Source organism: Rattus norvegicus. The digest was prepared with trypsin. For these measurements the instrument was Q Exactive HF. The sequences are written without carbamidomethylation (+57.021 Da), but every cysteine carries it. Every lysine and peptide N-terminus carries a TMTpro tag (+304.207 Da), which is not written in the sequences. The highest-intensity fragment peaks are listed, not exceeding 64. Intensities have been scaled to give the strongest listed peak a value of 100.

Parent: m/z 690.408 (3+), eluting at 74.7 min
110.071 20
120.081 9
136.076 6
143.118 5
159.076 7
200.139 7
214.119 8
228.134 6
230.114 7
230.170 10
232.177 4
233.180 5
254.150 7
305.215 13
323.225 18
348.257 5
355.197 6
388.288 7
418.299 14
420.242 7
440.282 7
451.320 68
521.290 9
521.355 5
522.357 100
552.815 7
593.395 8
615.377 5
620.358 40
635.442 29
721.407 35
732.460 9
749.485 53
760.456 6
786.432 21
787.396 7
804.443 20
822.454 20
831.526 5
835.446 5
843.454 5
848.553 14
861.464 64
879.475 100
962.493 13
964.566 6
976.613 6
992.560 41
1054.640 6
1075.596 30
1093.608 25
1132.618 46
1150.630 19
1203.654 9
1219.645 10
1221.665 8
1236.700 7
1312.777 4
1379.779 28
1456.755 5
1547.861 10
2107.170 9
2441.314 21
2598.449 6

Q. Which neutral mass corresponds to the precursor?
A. The neutral mass is 2068.202 Da, from (m/z − 1.00728) × 3.

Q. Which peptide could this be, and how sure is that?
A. DTVTTGLTGAVNLAK (near certain, 99%)

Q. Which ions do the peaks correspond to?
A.
m/z 879.48: b6
m/z 522.36: y2
m/z 451.32: y1
m/z 861.46: b6-H2O
m/z 749.49: y4
m/z 1132.62: b9-H2O
m/z 992.56: b7
m/z 620.36: b3
m/z 721.41: b4
m/z 1075.60: b8-H2O
m/z 635.44: y3
m/z 1093.61: b8
m/z 822.45: b5
m/z 804.44: b5-H2O
m/z 1150.63: b9
m/z 848.55: y5
m/z 305.22: whole tag
m/z 1547.86: b13
m/z 732.46: y4-NH3
m/z 521.29: b2
m/z 1203.65: b10-H2O
m/z 214.12: int VN
m/z 1221.67: b10
m/z 159.08: int TG
m/z 230.11: int TGA
m/z 200.14: int NL-CO
m/z 420.24: b1
m/z 228.13: int NL
m/z 964.57: a7
m/z 976.61: y7
m/z 615.38: y10-H2O++
m/z 831.53: y5-NH3

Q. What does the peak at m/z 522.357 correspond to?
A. m/z 522.357 is due to y2, that is, the last 2 residues (AK), charge 1+.

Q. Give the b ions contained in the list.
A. b1, b2, b3, b4, b5, b6, b7, b8, b9, b10 and b13.

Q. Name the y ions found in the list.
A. y1, y2, y3, y4, y5 and y7.

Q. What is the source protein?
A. Perilipin 4 (Plin4, M0R7S5), residues 824 to 838.